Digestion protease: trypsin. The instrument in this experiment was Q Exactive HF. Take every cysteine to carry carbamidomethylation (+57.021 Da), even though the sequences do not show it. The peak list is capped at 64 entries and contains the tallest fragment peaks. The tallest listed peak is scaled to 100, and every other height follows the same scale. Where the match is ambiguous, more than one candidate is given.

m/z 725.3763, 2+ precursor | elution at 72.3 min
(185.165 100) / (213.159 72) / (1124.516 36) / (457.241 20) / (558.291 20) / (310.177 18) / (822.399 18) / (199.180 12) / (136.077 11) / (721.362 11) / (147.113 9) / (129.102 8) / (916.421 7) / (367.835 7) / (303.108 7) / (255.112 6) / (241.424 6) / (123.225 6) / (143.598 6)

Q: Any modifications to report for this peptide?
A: Negative.

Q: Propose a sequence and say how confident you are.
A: VLIGGGMTYTFYK
Certainty: 99%
Alternative assignments: -

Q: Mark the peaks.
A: a2 = 185.165 | b2 = 213.159 | y10 = 1124.516 | y3 = 457.241 | y4 = 558.291 | y2 = 310.177 | y6 = 822.399 | immonium Y = 136.077 | y5 = 721.362 | y1 = 147.113 | y1-18 = 129.102

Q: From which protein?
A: Phosphoglycerate kinase (pgk, Q04LZ5, Streptococcus pneumoniae), residues 222 to 234.

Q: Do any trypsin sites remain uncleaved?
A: There are none.

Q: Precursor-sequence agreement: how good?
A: The calculated m/z is 725.3760, so the error is +0.5 ppm.

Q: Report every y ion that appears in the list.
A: y1, y2, y3, y4, y5, y6 and y10.